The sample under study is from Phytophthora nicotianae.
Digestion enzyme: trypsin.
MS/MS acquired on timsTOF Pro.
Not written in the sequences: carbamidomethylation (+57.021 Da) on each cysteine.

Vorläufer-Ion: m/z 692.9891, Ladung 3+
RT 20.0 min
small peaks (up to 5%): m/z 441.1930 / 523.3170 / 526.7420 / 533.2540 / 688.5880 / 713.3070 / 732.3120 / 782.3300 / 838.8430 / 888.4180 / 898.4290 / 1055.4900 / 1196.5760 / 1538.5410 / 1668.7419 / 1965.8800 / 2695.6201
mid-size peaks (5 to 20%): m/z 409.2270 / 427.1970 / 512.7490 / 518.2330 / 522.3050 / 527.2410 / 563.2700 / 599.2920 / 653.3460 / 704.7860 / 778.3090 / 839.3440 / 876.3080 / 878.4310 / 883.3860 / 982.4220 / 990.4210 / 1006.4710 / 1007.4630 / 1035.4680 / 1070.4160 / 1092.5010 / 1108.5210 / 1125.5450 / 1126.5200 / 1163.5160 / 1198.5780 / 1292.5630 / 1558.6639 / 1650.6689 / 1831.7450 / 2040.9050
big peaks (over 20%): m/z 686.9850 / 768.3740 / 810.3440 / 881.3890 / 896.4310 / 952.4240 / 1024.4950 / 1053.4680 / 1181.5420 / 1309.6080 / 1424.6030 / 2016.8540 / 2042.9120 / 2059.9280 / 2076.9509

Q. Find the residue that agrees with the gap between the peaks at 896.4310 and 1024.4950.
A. The difference is 128.0640, which corresponds to glutamine (Q), residue mass 128.0586.

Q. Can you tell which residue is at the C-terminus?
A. Arginine, written R.

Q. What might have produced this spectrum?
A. IM(ox)RDDYAATQQDMLYAR
Estimated confidence: 0.99

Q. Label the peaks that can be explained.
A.
- y3, 409.2270
- b7++, 441.1930
- y8++, 512.7490
- b9-H2O++, 518.2330
- y4, 522.3050
- b9++, 527.2410
- y9++, 563.2700
- y5, 653.3460
- p-H2O+++, 686.9850
- y6, 768.3740
- b6, 810.3440
- y7-H2O, 878.4310
- b7, 881.3890
- b8-CH4SO, 888.4180
- y7, 896.4310
- b8, 952.4240
- y16++, 982.4220
- y8-H2O, 1006.4710
- y8-NH3, 1007.4630
- y8, 1024.4950
- b9-H2O, 1035.4680
- b9, 1053.4680
- y9-NH3, 1108.5210
- y9, 1125.5450
- b10-H2O, 1163.5160
- b10, 1181.5420
- y10, 1196.5760
- b11-NH3, 1292.5630
- b11, 1309.6080
- b12, 1424.6030
- b14, 1668.7419
- p, 2076.9509